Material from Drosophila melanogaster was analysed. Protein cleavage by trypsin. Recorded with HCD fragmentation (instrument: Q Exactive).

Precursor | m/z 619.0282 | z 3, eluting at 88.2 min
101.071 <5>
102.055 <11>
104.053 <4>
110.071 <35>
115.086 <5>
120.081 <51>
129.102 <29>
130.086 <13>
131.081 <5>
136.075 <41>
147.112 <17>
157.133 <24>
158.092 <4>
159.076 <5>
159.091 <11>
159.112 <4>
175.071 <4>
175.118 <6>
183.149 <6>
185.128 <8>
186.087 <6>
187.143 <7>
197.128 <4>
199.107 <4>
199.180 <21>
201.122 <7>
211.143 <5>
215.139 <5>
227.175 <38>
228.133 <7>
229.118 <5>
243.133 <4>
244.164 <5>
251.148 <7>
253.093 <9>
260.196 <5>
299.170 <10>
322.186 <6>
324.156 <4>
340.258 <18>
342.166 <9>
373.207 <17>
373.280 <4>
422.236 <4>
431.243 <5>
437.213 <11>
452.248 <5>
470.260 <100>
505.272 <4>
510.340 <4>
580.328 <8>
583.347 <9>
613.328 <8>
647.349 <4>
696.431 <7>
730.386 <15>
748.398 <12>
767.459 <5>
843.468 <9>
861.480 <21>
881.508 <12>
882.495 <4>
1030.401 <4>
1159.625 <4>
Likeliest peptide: LAHDPLTLINALLPPEK [very strong]
Modifications: none | Elemental formula: C86H143N21O24 | Calculated mass: 1854.0615 Da | Share of listed intensity explained: 68% | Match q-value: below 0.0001 | Species: Drosophila melanogaster | Order not shown by the fragments: L1-A2, P5-L6, P15-E16
Matched peaks: Imm-E 102.055, Imm-H 110.071, y1-H2O 129.102, y1-NH3 130.086, y1 147.112, a2 157.133, int(NA-CO) 158.092, int(PL-CO) 183.149, b2 185.128, int(NA) 186.087, int(LT-CO) 187.143, int(LT-H2O) 197.128, int(LI-CO) 199.180, int(PL) 211.143, int(LT) 215.139, int(LI) 227.175, int(IN) 228.133, int(HD) 253.093, int(INA) 299.170, b3 322.186, int(PPE) 324.156, y3 373.207, b8-H2O(2+) 422.236, b8(2+) 431.243, b4 437.213, y4-H2O 452.248, y4 470.260, b11(2+) 580.328, y5 583.347, b6 647.349, y6 696.431, b7-H2O 730.386, b7 748.398, y7 767.459, b8-H2O 843.468, b8 861.480, y8 881.508